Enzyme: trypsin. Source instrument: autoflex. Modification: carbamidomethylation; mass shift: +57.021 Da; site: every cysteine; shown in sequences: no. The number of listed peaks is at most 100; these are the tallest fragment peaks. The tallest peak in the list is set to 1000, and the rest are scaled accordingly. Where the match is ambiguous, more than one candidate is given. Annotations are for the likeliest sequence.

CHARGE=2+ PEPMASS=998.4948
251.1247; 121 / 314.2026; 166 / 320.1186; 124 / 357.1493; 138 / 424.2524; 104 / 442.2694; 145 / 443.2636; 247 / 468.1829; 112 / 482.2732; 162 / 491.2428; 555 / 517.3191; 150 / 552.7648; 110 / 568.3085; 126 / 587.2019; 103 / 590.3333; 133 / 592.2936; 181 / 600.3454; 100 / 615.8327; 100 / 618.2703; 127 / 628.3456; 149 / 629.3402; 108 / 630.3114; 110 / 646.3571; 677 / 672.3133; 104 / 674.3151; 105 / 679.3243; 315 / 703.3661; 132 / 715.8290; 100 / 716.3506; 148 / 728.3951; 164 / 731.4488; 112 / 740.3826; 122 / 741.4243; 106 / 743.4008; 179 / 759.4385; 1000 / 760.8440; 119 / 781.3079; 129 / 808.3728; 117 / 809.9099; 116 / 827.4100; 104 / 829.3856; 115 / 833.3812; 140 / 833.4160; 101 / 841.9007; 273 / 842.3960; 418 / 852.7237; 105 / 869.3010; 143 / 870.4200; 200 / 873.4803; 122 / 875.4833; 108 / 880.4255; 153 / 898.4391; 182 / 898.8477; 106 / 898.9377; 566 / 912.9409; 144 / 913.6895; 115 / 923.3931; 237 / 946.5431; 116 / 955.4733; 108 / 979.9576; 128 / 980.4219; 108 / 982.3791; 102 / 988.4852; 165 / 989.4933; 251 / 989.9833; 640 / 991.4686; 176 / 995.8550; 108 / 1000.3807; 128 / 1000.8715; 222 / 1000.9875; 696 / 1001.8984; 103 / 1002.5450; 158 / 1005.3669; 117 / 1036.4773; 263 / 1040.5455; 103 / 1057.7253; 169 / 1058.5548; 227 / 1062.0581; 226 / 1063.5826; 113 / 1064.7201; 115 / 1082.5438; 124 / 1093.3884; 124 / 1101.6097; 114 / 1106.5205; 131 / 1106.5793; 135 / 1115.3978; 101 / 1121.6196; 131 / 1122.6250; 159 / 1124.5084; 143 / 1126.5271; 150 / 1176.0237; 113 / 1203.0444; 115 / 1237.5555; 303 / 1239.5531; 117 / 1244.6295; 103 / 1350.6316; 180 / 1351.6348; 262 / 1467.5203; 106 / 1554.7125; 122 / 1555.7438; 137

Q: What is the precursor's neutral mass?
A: 1994.975 Da. Working: subtract the proton mass 1.00728 from the m/z, then multiply by 2.

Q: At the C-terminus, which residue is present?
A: K (lysine).

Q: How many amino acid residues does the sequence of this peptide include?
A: Residues: 18.

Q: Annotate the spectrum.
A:
- b7, 759.4385
- b6, 646.3571
- precursor-NH3²⁺, 989.9833
- y4, 491.2428
- y15²⁺ isotope, 842.3960
- y6, 679.3243
- y11, 1237.5555
- y15²⁺, 841.9007
- y9, 1036.4773
- y12 isotope, 1351.6348
- precursor-H2O²⁺, 989.4933
- y8, 923.3931
- y16²⁺, 898.4391
- y5, 592.2936
- y12, 1350.6316
- b3, 314.2026
- b6-H2O, 628.3456
- b4, 442.2694
- y15-NH3²⁺, 833.3812
- b8, 873.4803
- y14, 1554.7125
- y7, 808.3728
- a7, 731.4488
- b6-NH3, 629.3402
- b7-H2O, 741.4243
- b4-H2O, 424.2524

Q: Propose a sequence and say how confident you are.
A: SLLQGFINSLDESTQESK
Confidence in the match: 99%
Close rivals: n/a

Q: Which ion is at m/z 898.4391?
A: The identity of the m/z 898.4391 peak is y16²⁺: the last 16 residues (LQGFINSLDESTQESK), charge 2+.

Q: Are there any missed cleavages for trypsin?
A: No missed cleavages.

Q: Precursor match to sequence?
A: The calculated m/z equals 998.4971; accordingly, the error equals -2.3 ppm.